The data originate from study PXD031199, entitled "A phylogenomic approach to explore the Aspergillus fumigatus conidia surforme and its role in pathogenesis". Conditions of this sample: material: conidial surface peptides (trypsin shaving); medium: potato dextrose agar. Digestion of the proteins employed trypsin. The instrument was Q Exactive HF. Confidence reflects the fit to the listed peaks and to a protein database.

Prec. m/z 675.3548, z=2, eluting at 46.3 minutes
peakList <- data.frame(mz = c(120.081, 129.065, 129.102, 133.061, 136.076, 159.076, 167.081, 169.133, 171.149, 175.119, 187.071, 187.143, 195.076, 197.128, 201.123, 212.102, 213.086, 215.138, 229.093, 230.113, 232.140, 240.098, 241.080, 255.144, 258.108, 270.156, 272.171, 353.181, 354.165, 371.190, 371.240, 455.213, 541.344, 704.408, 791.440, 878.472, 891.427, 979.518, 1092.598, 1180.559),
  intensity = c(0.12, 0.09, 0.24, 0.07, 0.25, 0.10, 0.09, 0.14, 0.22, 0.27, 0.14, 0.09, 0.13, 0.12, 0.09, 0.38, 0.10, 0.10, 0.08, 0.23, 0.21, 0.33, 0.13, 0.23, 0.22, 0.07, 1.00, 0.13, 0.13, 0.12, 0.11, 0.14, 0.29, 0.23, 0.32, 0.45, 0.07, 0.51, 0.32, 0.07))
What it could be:
- QELTSSYGLVPR | secure, 99%
Calculated monoisotopic mass: 1348.6987 Da; Mass error: -2.7 ppm; Neutral mass: 1348.695 Da; Cleavage: one end was not made by the enzyme
Marked peaks:
136.076: immonium Y
169.133: int VP-CO
175.119: y1
187.143: int LT-CO
197.128: int VP
215.138: int LT
230.113: a2
240.098: b2-H2O
241.080: b2-NH3
255.144: y2-NH3
258.108: b2
272.171: y2
353.181: b3-H2O
354.165: b3-NH3
371.190: b3
371.240: y3
455.213: b4-NH3
541.344: y5
704.408: y6
791.440: y7
878.472: y8
979.518: y9
1092.598: y10